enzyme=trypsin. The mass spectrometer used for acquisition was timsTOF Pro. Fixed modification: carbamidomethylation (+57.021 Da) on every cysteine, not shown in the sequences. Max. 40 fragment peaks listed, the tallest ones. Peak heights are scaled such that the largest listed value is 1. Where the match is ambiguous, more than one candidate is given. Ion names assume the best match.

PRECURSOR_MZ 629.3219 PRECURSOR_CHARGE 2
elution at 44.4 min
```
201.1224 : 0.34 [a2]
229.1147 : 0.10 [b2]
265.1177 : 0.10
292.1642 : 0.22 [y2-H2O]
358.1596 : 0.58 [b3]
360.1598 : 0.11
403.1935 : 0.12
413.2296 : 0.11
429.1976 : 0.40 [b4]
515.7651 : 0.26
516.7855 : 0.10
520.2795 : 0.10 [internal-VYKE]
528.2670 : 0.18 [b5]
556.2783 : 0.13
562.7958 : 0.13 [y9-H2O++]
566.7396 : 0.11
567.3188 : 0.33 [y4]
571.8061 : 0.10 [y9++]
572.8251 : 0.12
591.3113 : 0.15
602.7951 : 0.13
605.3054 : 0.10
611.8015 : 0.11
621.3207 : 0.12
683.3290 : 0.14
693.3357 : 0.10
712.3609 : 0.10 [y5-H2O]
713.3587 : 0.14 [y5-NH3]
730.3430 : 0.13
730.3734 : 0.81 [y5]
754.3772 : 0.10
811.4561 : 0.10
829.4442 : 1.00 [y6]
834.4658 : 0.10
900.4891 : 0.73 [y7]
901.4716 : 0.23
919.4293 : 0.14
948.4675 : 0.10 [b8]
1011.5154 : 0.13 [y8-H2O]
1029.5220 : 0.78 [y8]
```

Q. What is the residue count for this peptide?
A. Residue count: 10.

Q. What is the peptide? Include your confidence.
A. DLEAVYKEYK
Est. probability: 0.99